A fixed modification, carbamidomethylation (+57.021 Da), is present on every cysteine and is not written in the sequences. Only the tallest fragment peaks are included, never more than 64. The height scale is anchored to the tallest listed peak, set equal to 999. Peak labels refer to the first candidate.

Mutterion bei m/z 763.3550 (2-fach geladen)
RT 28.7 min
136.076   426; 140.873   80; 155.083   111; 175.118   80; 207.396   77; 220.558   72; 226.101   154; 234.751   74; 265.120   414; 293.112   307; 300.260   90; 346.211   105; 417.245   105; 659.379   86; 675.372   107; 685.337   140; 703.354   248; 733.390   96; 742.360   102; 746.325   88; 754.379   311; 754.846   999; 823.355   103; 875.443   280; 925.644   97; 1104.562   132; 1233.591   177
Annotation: 346.211 is y3 +AQK, 417.245 is y4 +A, 659.379 is y6 +LE, 875.443 is y8 +SE, 1104.562 is y10 +TQ, 1233.591 is y11 +E, 293.112 is b2 +YE, 265.120 is a2, 754.846 is prec-NH3++, 136.076 is imm. Y
Ranked matches: {"YEETQSELEAAQK": "very strong, 99%"}
Mods: none
Formula: C64H100N16O27
Monoisotopic mass: 1524.6944 Da
Precursor error: +0.7 ppm
Matched intensity: 60%
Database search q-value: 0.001
Organism: Pogona vitticeps
Stretches of unproven order: Y1-E2, T4-Q5, S6-E7, L8-E9, A11-K13

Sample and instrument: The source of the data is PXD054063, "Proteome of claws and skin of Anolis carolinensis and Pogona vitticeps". Species listed for the study: Anolis carolinensis and Pogona vitticeps. Experimental condition: material: back skin. The proteins underwent trypsin digestion. Instrument = Orbitrap Exploris 480; fragmentation = HCD.